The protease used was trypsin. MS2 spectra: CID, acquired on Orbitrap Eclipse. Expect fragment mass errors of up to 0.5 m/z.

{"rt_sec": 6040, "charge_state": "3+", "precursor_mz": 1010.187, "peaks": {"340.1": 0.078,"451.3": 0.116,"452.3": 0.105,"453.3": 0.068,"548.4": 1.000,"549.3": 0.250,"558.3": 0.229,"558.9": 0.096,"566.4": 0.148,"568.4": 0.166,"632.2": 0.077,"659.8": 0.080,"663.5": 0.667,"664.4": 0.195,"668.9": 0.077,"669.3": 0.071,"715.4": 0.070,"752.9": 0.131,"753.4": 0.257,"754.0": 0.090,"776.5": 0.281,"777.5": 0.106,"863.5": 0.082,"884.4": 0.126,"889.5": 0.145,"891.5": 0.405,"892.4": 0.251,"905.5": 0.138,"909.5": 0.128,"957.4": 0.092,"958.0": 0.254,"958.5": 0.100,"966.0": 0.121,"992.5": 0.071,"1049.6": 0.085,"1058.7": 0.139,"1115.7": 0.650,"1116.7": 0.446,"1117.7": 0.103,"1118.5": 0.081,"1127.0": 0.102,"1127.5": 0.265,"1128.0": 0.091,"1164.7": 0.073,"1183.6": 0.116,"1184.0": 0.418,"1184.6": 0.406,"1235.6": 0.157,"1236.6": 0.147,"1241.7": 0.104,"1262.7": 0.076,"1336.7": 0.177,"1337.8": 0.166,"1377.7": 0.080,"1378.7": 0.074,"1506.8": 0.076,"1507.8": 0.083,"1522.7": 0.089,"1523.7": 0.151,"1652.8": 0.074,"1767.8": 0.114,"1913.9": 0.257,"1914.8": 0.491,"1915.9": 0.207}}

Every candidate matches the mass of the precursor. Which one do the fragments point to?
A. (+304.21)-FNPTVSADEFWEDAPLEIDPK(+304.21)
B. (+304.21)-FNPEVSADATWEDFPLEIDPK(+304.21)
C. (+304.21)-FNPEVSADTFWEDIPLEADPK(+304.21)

B
Compare the matched b and y ions: 14 for A, 23 for B and 11 for C.

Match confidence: 99%
Marked peaks:
* 451.3 = y(1)
* 548.4 = y(2)
* 558.3 = y(7)^2+
* 566.4 = b(2)
* 632.2 = y(8)^2+
* 659.8 = b(10)-H2O^2+
* 663.5 = y(3)
* 664.4 = y(3) isotope
* 668.9 = b(10)^2+
* 752.9 = b(11)-H2O^2+
* 776.5 = y(4)
* 777.5 = y(4) isotope
* 863.5 = a(5)
* 884.4 = b(13)^2+
* 891.5 = b(5)
* 892.4 = b(5) isotope
* 905.5 = y(5)
* 957.4 = b(14)^2+
* 1049.6 = b(7)
* 1115.7 = y(7)
* 1116.7 = y(7) isotope
* 1127.5 = b(17)^2+
* 1164.7 = b(8)
* 1183.6 = y(18)^2+ or b(18)^2+
* 1235.6 = b(9)
* 1236.6 = b(9) isotope
* 1262.7 = y(8)
* 1336.7 = b(10)
* 1337.8 = b(10) isotope
* 1377.7 = y(9)
* 1378.7 = y(9) isotope
* 1506.8 = y(10)
* 1507.8 = y(10) isotope
* 1522.7 = b(11)
* 1913.9 = b(14)